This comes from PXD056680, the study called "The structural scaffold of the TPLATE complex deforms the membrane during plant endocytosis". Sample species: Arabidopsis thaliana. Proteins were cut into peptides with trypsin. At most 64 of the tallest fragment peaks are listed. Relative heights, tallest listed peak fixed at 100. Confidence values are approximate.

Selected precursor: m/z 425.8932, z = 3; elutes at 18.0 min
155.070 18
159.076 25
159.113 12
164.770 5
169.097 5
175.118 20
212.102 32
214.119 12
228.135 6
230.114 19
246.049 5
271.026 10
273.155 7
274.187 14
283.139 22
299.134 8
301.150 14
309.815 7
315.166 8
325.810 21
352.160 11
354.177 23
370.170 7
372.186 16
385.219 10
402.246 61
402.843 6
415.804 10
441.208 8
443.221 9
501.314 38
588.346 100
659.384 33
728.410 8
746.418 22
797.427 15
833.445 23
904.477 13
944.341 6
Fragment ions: 175.118 is y1 +R | 274.187 is y2 +V | 402.246 is y3 +Q | 501.314 is y4 +V | 588.346 is y5 +S | 659.384 is y6 +A | 746.418 is y7 +S | 833.445 is y8 +S | 904.477 is y9 +A | 214.119 is b3 +AAA | 301.150 is b4 +S | 372.186 is b5 +A | 443.221 is b6 +A | 385.219 is y3-17 | 728.410 is y7-18 | 283.139 is b4-18 | 354.177 is b5-18 | 273.155 is a4 | 159.076 is internal-AS | 212.102 is internal-AAS-18 | 228.135 is internal-VQ | 230.114 is internal-AAS | 315.166 is internal-SVQ
Possible identities:
- AAASAASSASVQVR, 99%
Mods: none | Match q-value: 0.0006 | Termini: one end was not made by the enzyme | Stretches of unproven order: none